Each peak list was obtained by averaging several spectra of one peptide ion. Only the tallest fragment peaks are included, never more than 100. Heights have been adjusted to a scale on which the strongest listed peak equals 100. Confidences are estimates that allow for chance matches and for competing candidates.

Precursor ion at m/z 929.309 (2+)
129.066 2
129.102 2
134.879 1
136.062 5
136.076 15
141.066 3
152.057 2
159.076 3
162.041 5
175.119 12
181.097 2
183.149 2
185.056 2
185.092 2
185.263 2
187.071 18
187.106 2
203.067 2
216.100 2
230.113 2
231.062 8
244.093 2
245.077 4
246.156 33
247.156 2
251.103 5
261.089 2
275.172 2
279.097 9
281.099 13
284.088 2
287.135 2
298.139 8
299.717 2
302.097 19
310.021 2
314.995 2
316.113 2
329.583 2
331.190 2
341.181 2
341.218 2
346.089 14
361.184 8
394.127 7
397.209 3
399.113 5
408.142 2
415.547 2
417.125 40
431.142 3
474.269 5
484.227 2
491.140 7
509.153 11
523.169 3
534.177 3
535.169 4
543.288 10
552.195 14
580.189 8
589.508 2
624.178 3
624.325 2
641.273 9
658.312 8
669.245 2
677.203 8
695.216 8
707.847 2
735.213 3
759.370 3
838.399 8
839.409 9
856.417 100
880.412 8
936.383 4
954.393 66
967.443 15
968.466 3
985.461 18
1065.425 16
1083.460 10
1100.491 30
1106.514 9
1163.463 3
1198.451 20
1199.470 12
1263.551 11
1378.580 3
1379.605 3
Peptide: ADDDY(+79.97)DEPTDS(+79.97)LDAR [firm, 99%]
Elemental formula: C68H102N18O39P2
Theoretical neutral mass: 1856.6027 Da
Intensity explained: 64%
Backbone bonds with an ion: 10 of 14
Peaks accounted for: imm Y (136.076); a2 (159.076); y1 (175.119); b2 (187.071); int DD-CO (203.067); int DD (231.062); int DE (245.077); y2 (246.156); y2 M+1 (247.156); b3-H2O (284.088); b3 (302.097); int DDD (346.089); y3 (361.184); b4-H2O (399.113); b4 (417.125); y4 (474.269); y5-H3PO4 (543.288); y5 (641.273); y6-H3PO4 (658.312); y7-H3PO4 (759.370); y8-H3PO4 (856.417); y8-H2O (936.383); y8 (954.393); y9-H3PO4 (985.461); y9-H2O (1065.425); y10-H3PO4 (1100.491); y10 (1198.451); y10 M+1 (1199.470)

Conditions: Organism(s): Mus musculus. Ions fragmented via HCD.